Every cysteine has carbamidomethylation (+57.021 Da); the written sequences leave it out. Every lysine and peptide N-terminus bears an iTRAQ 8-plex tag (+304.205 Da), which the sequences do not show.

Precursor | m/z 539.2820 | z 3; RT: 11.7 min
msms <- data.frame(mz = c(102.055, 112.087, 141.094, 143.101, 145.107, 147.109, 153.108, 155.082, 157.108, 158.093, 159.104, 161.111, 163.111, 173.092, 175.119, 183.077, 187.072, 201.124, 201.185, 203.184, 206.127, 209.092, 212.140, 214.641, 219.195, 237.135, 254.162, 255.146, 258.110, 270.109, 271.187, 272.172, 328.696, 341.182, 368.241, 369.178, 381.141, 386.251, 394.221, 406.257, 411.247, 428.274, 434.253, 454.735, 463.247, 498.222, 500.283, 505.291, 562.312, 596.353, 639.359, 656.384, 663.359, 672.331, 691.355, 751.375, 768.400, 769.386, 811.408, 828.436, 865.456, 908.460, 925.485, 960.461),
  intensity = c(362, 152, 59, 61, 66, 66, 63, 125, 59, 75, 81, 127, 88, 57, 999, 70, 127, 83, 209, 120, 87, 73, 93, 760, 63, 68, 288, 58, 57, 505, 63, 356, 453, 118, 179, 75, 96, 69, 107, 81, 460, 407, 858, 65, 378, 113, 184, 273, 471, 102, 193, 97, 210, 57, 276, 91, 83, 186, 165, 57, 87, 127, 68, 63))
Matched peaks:
y1 +R: 175.119
y3 +PR: 428.274
y3^2+: 214.641
y5 +VE: 656.384
y5^2+: 328.696
y7 +GD: 828.436
y8 +P: 925.485
y8^2+: 463.247
b1 +E: 434.253
b2 +A: 505.291
b3 +G: 562.312
b4 +E: 691.355
b7 +PGD: 960.461
y1-H2O: 157.108
y1-NH3: 158.093
y3-NH3: 411.247
y3-NH3^2+: 206.127
y5-NH3: 639.359
y7-NH3: 811.408
y8-NH3: 908.460
y8-NH3^2+: 454.735
a1: 406.257
a4: 663.359
internal PG: 155.082
internal GE: 187.072
internal PR: 254.162
internal AGE: 258.110
internal PGD: 270.109
internal PGDV: 369.178
internal PGDVE: 498.222
immonium E: 102.055
immonium R-NH3: 112.087
Candidates: {"EAGEPGDVEPRR": "99%"}
Mass error: -1.7 ppm | Matched intensity: 72% | Bond coverage: 8 of 11 | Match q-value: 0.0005 | Observed mass: 1614.824 Da

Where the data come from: This sample is of Rattus rattus origin. Experimental condition: material: INS-1E insulinoma cells; strain: INS-1E. Proteins were cut into peptides with trypsin. Setup: LTQ Orbitrap Velos, HCD.